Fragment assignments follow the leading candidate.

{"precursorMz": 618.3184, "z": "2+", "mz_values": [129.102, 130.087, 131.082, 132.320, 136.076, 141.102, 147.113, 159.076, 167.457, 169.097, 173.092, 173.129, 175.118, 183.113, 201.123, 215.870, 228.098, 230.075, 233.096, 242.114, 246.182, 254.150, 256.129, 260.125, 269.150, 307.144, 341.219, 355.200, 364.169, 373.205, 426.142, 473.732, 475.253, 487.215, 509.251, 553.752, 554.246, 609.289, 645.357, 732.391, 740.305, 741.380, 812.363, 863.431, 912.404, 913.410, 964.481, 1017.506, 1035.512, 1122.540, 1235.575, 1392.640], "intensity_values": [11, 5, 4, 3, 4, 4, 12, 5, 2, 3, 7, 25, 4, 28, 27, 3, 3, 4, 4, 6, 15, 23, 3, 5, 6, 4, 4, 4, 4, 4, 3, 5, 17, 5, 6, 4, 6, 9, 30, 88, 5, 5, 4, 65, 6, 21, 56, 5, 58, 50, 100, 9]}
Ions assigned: 147.11 = y1 +K, 246.18 = y2 +V, 475.25 = y4 +ND, 645.36 = y6 +GI, 732.39 = y7 +S, 863.43 = y8 +M, 964.48 = y9 +T, 1035.51 = y10 +A, 1122.54 = y11 +S, 201.12 = b2 +LS, 373.21 = b4 +AT, 129.10 = y1-H2O, 130.09 = y1-NH3, 473.73 = y9-H2O(2+), 1017.51 = y10-H2O, 509.25 = y10-H2O(2+), 183.11 = b2-H2O, 254.15 = b3-H2O, 355.20 = b4-H2O, 173.13 = a2, 131.08 = int(SA-CO), 159.08 = int(SA), 173.09 = int(AT), 233.10 = int(TM), 242.11 = int(SAT-H2O), 260.13 = int(SAT)
Rank 1: LSATMSGINDVK
Estimated probability: 0.99
Molecular formula: C51H90N14O19S; Matched intensity: 71%; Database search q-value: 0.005; Source protein: ATPase WRNIP1-like (LOC113493283, A0A7E5VFC6); Protein positions: 173-184; Stretches of unproven order: G7-I8, N9-D10

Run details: The study covers Spodoptera frugiperda and Trichoplusia ni. Sample conditions: strain: High Five; material: cells; extract: tryptic peptides, high pH reversed-phase prefractionated; method: MaxQuant Andromeda peak list, HCD FTMS. The sample was digested using trypsin. The peak lists were processed by MaxQuant, which moves fragments of known charge to their 1+ m/z.